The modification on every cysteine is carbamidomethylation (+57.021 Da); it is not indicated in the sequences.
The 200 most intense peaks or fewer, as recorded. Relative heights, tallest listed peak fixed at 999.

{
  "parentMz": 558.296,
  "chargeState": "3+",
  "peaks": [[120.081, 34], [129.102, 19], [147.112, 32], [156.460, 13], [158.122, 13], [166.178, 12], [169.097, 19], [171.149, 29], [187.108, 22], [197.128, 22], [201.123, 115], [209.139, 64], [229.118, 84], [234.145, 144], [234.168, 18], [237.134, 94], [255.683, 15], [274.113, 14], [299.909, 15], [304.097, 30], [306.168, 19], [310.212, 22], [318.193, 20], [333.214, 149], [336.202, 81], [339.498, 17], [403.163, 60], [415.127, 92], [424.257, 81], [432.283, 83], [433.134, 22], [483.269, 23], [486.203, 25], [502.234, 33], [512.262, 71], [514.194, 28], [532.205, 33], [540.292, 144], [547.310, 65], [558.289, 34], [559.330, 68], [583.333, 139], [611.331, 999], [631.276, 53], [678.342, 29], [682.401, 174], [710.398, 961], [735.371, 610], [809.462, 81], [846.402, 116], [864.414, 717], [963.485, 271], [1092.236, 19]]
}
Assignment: HVVFGAVVEGMDVVSK
Certainty: 99%
Calculated monoisotopic mass: 1671.8654 Da
Share of listed intensity explained: 88%
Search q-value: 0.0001
Observed mass: 1671.866 Da
Residues the ladder does not order: H1-V2
Fragment ions: 611.331 -> b6; 710.398 -> b7; 864.414 -> y8; 735.371 -> y7; 963.485 -> y9; 682.401 -> a7; 333.214 -> y3; 540.292 -> b5; 234.145 -> y2; 583.333 -> a6; 846.402 -> y8-H2O; 201.123 -> internal VE-CO; 237.134 -> b2; 229.118 -> internal VE; 432.283 -> y4; 336.202 -> b3; 809.462 -> b8; 547.310 -> y5; 209.139 -> a2; 403.163 -> internal GMDV; 120.081 -> imm. F; 147.112 -> y1; 304.097 -> internal GMD; 678.342 -> y6; 483.269 -> b4; 187.108 -> internal VS; 318.193 -> b3-H2O; 169.097 -> internal VS-H2O; 306.168 -> b6^2; 129.102 -> y1-H2O

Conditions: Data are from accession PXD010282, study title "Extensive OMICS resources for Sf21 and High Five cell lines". Organisms in this study: Spodoptera frugiperda and Trichoplusia ni. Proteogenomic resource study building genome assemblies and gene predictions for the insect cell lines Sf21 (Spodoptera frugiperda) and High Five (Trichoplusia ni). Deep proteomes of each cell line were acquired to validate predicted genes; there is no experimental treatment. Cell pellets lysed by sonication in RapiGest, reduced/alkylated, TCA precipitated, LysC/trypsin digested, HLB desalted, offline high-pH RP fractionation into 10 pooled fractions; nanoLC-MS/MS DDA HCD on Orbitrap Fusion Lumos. Digestion: trypsin. Processing: isotope clusters collapsed and converted to charge 1; other peaks left as measured.